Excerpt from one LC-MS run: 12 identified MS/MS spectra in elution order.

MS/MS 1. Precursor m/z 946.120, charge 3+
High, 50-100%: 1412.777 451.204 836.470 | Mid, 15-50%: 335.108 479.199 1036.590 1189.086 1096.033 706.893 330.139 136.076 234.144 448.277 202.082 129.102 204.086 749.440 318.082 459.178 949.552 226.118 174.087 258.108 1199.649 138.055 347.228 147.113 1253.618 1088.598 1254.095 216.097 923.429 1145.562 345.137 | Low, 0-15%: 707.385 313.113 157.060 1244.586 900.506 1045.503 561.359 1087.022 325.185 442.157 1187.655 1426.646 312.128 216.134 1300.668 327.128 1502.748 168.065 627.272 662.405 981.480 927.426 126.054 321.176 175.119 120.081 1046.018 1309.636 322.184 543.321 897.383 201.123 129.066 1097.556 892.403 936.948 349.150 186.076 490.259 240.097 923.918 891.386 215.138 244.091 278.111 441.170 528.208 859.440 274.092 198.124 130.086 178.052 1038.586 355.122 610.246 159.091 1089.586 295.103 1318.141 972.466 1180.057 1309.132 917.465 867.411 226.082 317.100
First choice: NSQESVTEQDSKDSTYSLSSTLTLSK picked at isotope +1
Match confidence: 90%
Cleavages seen: 19 of 25
Assigned peaks: 129.10: y1-18; 130.09: y1-17; 136.08: imm(Y); 147.11: y1; 174.09: a2; 201.12: int. VT; 202.08: b2; 215.14: int. TL; 216.10: int. SQ; 216.13: y2-18; 234.14: y2; 240.10: int. QE-18; 244.09: int. QD; 258.11: int. QE; 312.13: b3-18; 313.11: b3-17; 327.13: int. SQE-18; 330.14: b3; 345.14: int. SQE; 347.23: y3; 441.17: b4-18; 442.16: b4-17; 448.28: y4; 459.18: b4; 528.21: b5-18; 561.36: y5; 627.27: b6-18; 662.41: y6; 749.44: y7; 836.47: y8; 859.44: y16(2+); 891.39: b16-18(2+); 949.55: y9; 972.47: y18-17(2+); 1036.59: y10; 1045.50: y19(2+); 1087.02: y20-18(2+); 1096.03: y20(2+); 1145.56: y21(2+); 1180.06: y22-18(2+); 1189.09: y22(2+); 1199.65: y11; 1244.59: y23-18(2+); 1253.62: y23(2+); 1309.13: y24-17(2+); 1309.64: y24-17(2+) M+1; 1502.75: y14

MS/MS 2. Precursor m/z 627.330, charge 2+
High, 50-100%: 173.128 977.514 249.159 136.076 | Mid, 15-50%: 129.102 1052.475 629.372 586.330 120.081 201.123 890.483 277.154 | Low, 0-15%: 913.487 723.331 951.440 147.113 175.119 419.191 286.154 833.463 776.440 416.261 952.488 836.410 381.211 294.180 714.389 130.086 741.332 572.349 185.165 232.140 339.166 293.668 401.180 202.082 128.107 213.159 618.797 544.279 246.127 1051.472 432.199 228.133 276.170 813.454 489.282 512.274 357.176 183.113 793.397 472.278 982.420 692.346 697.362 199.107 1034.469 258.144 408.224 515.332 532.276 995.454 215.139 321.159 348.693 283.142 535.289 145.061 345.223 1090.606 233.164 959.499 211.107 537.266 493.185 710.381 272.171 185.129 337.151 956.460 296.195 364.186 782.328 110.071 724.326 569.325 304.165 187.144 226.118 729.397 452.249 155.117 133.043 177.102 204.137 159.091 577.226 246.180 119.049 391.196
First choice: YISGGFGGVALGR
Match confidence: 90%
Cleavages seen: 12 of 12
Assigned peaks: 120.08: imm(F); 136.08: imm(Y); 145.06: int. SG; 173.13: int. IS-28; 175.12: y1; 183.11: int. IS-18; 185.13: int. AL; 201.12: int. IS; 202.08: int. SGG; 228.13: int. GVA; 232.14: y2; 249.16: a2; 258.14: int. ISG; 277.15: b2; 345.22: y3; 364.19: b3; 416.26: y4; 515.33: y5; 572.35: y6; 629.37: y7; 776.44: y8; 833.46: y9; 890.48: y10; 959.50: y11-18; 977.51: y11; 1090.61: y12

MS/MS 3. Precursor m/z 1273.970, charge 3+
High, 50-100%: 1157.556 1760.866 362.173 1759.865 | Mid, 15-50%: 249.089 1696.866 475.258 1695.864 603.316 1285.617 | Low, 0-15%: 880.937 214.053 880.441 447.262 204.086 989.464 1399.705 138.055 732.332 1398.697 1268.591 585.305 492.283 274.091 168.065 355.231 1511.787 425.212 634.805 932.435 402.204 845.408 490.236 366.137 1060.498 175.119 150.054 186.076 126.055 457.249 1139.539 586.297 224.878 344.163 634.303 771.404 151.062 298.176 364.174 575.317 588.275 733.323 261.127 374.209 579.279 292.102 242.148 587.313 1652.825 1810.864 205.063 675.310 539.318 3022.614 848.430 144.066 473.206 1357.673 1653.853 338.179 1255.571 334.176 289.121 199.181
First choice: GGLNLTSTFLRKNQC[+57.0215]ETRTMLLQPAGSLGSYSYR
Match confidence: 90%
Cleavages seen: 14 of 33
Assigned peaks: 175.12: y1; 338.18: y2; 355.23: int. LLQ; 425.21: y3; 579.28: y11(2+); 588.28: y4; 634.30: y12-18(2+); 634.81: y12-17(2+); 675.31: y5; 732.33: y6; 845.41: y7; 932.44: y8; 989.46: y9; 1060.50: y10; 1139.54: y11-18; 1157.56: y11; 1268.59: y12-17; 1285.62: y12; 1398.70: y13; 1399.71: y24-18(2+); 1511.79: y14

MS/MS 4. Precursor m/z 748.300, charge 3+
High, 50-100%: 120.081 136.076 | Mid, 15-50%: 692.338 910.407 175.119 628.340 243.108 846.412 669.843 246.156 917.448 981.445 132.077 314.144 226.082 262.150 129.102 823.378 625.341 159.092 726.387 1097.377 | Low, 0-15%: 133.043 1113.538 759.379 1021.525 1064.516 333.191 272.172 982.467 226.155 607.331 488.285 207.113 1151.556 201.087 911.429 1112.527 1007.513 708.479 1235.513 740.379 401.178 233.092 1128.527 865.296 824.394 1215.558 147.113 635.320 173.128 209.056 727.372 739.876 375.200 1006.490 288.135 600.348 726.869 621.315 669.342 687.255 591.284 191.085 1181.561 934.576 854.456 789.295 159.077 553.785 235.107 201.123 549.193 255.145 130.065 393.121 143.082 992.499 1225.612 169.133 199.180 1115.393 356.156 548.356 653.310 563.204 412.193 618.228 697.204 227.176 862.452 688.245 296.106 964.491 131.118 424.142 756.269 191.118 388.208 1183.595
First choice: NQASC[+57.0215]GSC[+57.0215]YSFASMGM[+15.9949]LEAR
Match confidence: 90%
Cleavages seen: 16 of 19
Assigned peaks: 120.08: imm(F); 133.04: imm(C(cam)); 136.08: imm(Y); 159.08: int. AS; 175.12: y1; 201.09: int. EA; 207.11: int. SF-28; 226.08: b2-17; 235.11: int. SF; 243.11: b2; 246.16: y2; 314.14: b3; 375.20: y3; 401.18: b4; 412.19: y7(2+); 488.29: y4; 618.23: b6; 628.34: y6-64; 635.32: y5; 687.26: b7-18; 688.25: b7-17; 692.34: y6; 759.38: y7-64; 823.38: y7; 846.41: y8-64; 865.30: b8; 910.41: y8; 917.45: y9-64; 981.45: y9; 1064.52: y10-64; 1097.38: b10-18; 1115.39: b10; 1128.53: y10; 1151.56: y11-64; 1215.56: y11

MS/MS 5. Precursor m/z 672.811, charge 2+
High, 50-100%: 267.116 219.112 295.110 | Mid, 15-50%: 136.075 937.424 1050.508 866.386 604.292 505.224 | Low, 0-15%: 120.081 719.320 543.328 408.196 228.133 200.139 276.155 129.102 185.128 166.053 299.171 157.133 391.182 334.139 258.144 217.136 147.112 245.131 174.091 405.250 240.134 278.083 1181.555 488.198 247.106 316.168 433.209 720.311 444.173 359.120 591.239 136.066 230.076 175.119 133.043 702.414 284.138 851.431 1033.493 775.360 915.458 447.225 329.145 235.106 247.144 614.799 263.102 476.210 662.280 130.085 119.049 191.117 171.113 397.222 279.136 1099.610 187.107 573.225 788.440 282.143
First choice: YMLAFDVNDEK
Match confidence: 99%
Cleavages seen: 10 of 10
Assigned peaks: 120.08: imm(F); 129.10: y1-18; 130.09: y1-17; 136.08: imm(Y); 147.11: y1; 157.13: int. LA-28; 185.13: int. LA; 191.12: int. AF-28; 217.14: int. ML-28; 219.11: int. AF; 230.08: int. ND; 235.11: int. FD-28; 245.13: int. ML; 258.14: y2-18; 263.10: int. FD; 267.12: a2; 276.16: y2; 295.11: b2; 316.17: int. MLA; 329.15: int. DVN; 334.14: int. AFD; 359.12: int. NDE; 391.18: y3; 408.20: b3; 433.21: int. AFDV; 444.17: int. DVND; 447.23: int. LAFD; 476.21: int. FDVN; 488.20: y4-17; 505.22: y4; 604.29: y5; 719.32: y6; 866.39: y7; 937.42: y8; 1050.51: y9; 1181.56: y10

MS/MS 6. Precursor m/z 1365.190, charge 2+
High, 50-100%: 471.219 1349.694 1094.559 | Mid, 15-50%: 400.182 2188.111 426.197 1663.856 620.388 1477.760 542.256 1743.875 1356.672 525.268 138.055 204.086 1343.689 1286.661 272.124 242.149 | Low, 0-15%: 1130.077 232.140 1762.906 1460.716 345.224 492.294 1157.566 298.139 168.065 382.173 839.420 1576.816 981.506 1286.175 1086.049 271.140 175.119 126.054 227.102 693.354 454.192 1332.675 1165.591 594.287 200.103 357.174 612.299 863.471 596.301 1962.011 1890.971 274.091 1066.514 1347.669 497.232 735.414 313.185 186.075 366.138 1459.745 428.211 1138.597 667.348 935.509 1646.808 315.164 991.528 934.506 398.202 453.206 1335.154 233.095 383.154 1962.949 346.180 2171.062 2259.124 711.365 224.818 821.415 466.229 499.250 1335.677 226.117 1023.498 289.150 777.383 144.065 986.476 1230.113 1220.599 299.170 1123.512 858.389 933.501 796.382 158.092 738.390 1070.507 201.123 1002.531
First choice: [+43.0058]-DLQAAPEAQVSVQPNFQQDKFLGR
Match confidence: 99%
Cleavages seen: 21 of 23
Assigned peaks: 158.09: y1-17; 175.12: y1; 200.10: int. QA; 226.12: int. QP; 227.10: int. PE; 232.14: y2; 242.15: int. LQ; 271.14: int. QAA; 272.12: b2; 298.14: int. APE; 299.17: int. AQV; 313.19: int. LQA; 315.16: int. QVS; 345.22: y3; 382.17: b3-18; 383.15: b3-17; 400.18: b3; 426.20: int. PEAQ; 428.21: int. EAQV; 453.21: b4-18; 454.19: b4-17; 471.22: b4; 492.29: y4; 525.27: int. PEAQV; 542.26: b5; 612.30: int. PEAQVS; 620.39: y5; 735.41: y6; 863.47: y7; 981.51: y17(2+); 991.53: y8; 1066.51: b10; 1086.05: y19-17(2+); 1094.56: y19(2+); 1130.08: y20(2+); 1138.60: y9; 1165.59: y21(2+); 1286.18: y23(2+); 1332.68: y11-17; 1349.69: y11; 1356.67: precursor-17(2+); 1477.76: y12; 1576.82: y13; 1663.86: y14; 1762.91: y15; 1890.97: y16; 1962.01: y17; 2188.11: y19

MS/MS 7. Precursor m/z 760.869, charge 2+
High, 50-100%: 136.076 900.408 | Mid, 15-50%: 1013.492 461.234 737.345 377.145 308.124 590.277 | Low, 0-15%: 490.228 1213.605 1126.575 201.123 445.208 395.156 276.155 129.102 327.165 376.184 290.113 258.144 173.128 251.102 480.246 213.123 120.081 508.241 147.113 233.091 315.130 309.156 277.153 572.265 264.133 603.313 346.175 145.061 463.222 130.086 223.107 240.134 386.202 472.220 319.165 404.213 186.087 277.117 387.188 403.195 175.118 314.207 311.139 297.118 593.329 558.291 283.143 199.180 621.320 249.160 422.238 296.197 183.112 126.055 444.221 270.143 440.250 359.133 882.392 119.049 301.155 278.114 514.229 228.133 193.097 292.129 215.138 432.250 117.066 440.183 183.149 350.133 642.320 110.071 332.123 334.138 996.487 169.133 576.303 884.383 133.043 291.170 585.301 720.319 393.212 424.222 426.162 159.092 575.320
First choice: SGYSLLYFEGQEK
Match confidence: 99%
Cleavages seen: 11 of 12
Assigned peaks: 117.07: a2; 120.08: imm(F); 129.10: y1-18; 130.09: y1-17; 136.08: imm(Y); 145.06: b2; 147.11: y1; 173.13: int. SL-28; 183.11: int. SL-18; 186.09: int. GQ; 201.12: int. SL; 223.11: int. YS-28; 233.09: int. YS-18; 249.16: int. LY-28; 251.10: int. YS; 258.14: y2-18; 276.16: y2; 277.12: int. FE; 277.15: int. LY; 283.14: int. YF-28; 290.11: b3-18; 296.20: int. SLL-18; 297.12: int. EGQ-18; 308.12: b3; 311.14: int. YF; 314.21: int. SLL; 315.13: int. EGQ; 334.14: int. FEG; 377.15: b4-18; 386.20: y3-18; 387.19: y3-17; 395.16: b4; 404.21: y3; 424.22: int. LYF; 440.18: int. YFE; 461.23: y4; 480.25: a5; 490.23: b5-18; 508.24: b5; 572.27: y5-18; 590.28: y5; 593.33: a6; 603.31: b6-18; 621.32: b6; 720.32: y6-17; 737.35: y6; 882.39: y7-18; 900.41: y7; 1013.49: y8; 1126.58: y9; 1213.61: y10

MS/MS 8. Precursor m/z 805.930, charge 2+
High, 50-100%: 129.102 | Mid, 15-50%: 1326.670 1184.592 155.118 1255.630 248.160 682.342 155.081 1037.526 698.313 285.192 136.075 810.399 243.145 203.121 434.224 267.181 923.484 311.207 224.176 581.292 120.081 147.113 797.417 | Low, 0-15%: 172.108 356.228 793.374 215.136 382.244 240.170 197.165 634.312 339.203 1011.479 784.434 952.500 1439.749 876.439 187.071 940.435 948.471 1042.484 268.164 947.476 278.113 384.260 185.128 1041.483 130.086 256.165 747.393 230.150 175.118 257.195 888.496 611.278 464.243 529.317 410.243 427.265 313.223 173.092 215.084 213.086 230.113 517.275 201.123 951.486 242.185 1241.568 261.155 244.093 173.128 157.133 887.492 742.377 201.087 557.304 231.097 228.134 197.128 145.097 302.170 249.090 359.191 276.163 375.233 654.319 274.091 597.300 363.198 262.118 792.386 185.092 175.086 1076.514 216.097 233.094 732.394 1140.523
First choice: [+43.0058]-KIAAFNIQTFGETK
Match confidence: 99%
Cleavages seen: 12 of 13
Assigned peaks: 120.08: imm(F); 129.10: y1-18; 130.09: y1-17; 147.11: y1; 157.13: int. IA-28; 172.11: b1; 185.13: int. IA; 187.07: int. GE; 213.09: int. ET-18; 228.13: int. NI; 230.11: int. QT; 230.15: y2-18; 231.10: int. ET; 248.16: y2; 256.17: int. IAA; 257.20: a2; 262.12: int. FN; 267.18: b2-18; 268.16: b2-17; 285.19: b2; 339.20: b3-17; 356.23: b3; 359.19: y3-18; 410.24: b4-17; 427.27: b4; 434.22: y4; 557.30: b5-17; 581.29: y5; 682.34: y6; 784.43: b7-17; 792.39: y7-18; 793.37: y7-17; 797.42: precursor-17(2+); 810.40: y7; 923.48: y8; 1037.53: y9; 1184.59: y10; 1255.63: y11; 1326.67: y12; 1439.75: y13

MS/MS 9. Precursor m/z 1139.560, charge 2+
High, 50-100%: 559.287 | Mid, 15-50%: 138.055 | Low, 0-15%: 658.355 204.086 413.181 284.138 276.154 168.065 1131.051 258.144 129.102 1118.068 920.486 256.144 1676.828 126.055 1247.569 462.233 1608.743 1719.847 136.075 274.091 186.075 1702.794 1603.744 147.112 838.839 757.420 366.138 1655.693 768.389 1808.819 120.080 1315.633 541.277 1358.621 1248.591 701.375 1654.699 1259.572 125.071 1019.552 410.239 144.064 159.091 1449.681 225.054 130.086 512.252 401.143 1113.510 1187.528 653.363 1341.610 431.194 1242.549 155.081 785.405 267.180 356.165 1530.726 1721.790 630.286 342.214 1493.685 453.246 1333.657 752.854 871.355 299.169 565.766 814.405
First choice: [+43.0058]-KLGQSLDC[+57.0215]NAEVYVVPWEK
Match confidence: 99%
Cleavages seen: 15 of 18
Assigned peaks: 129.10: y1-18; 130.09: y1-17; 136.08: imm(Y); 147.11: y1; 159.09: imm(W); 256.14: int. PW-28; 258.14: y2-18; 267.18: b2-18; 276.15: y2; 284.14: int. PW; 299.17: int. LGQ; 342.21: b3; 413.18: int. PWE; 453.25: b4-17; 462.23: y3; 512.25: int. VPWE; 541.28: y4-18; 559.29: y4; 565.77: b10(2+); 630.29: b11(2+); 653.36: b6-17; 658.36: y5; 752.85: b13-17(2+); 757.42: y6; 768.39: b7-17; 785.41: b7; 920.49: y7; 1019.55: y8; 1113.51: b10-17; 1131.05: precursor-17(2+); 1242.55: b11-17; 1259.57: b11; 1333.66: y11; 1341.61: b12-17; 1358.62: b12; 1493.69: y12; 1603.74: b14-17; 1608.74: y13; 1702.79: b15-17; 1719.85: b15; 1721.79: y14; 1808.82: y15

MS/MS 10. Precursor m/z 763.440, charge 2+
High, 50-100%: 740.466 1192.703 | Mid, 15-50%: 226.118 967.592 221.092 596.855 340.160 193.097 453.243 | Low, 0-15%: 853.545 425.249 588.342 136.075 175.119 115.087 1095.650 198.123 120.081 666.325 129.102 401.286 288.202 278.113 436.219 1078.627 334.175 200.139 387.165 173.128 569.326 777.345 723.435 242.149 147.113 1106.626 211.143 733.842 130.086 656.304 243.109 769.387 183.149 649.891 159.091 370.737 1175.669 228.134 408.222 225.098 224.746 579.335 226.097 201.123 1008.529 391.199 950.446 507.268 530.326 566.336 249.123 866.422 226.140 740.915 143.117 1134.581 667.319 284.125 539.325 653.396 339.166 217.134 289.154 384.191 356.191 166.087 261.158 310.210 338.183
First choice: GYLPQNIPLEIIR
Match confidence: 99%
Cleavages seen: 10 of 12
Assigned peaks: 136.08: imm(Y); 175.12: y1; 183.15: int. LP-28; 193.10: a2; 198.12: int. PQ-28; 200.14: int. NI-28; 211.14: int. LP; 221.09: b2; 226.12: int. PQ; 228.13: int. NI; 243.11: int. QN; 288.20: y2; 334.18: b3; 340.16: int. PQN; 356.19: int. QNI; 370.74: y6(2+); 401.29: y3; 453.24: int. LPQN; 530.33: y4; 539.33: y9-18(2+); 588.34: y10-17(2+); 596.86: y10(2+); 653.40: y11(2+); 656.30: b6-17; 723.44: y6-17; 740.47: y6; 769.39: b7-17; 853.55: y7; 967.59: y8; 1078.63: y9-17; 1095.65: y9; 1175.67: y10-17; 1192.70: y10

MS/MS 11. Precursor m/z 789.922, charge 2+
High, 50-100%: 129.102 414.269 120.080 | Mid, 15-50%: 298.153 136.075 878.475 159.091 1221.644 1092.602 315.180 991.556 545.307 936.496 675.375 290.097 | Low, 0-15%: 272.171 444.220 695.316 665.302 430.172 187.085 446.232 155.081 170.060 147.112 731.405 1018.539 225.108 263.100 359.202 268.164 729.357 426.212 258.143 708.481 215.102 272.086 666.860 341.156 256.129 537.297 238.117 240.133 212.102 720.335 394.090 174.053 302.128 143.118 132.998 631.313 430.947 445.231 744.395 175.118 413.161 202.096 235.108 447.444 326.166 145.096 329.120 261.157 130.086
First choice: [+43.0058]-WKETLFSVMPGLK
Match confidence: 99%
Cleavages seen: 9 of 12
Assigned peaks: 120.08: imm(F); 129.10: y1-18; 130.09: y1-17; 147.11: y1; 155.08: int. PG; 159.09: imm(W); 202.10: a1; 240.13: int. KE-18; 258.14: int. KE; 261.16: int. LF; 268.16: int. PGL; 341.16: b2-17; 414.27: y4; 545.31: y5; 666.86: y12-17(2+); 675.38: y12(2+); 731.41: y7; 878.48: y8; 991.56: y9; 1092.60: y10; 1221.64: y11

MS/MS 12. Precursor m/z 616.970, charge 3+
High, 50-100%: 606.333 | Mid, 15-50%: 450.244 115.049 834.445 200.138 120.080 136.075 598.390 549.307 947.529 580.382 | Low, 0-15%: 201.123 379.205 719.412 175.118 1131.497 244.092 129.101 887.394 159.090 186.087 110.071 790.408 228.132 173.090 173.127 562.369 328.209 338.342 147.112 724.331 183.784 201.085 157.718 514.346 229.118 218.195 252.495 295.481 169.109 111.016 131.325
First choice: [+43.0058]-AEYMNHLIDIGVAGFR
Match confidence: 90%
Cleavages seen: 10 of 15
Assigned peaks: 110.07: imm(H); 115.05: b1; 120.08: imm(F); 136.08: imm(Y); 175.12: y1; 201.12: int. ID-28; 228.13: int. GVA; 229.12: int. ID; 244.09: b2; 379.21: y3; 450.24: y4; 549.31: y5; 606.33: y6; 719.41: y7; 834.45: y8; 947.53: y9

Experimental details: The sample is from Homo sapiens. Recorded for this sample: material: urine; clinical group: healthy; extract: protein fraction (ultrafiltration retentate, digested); fraction: fraction 3-5; method: LC-MS/MS, Q Exactive. Frag. method: HCD.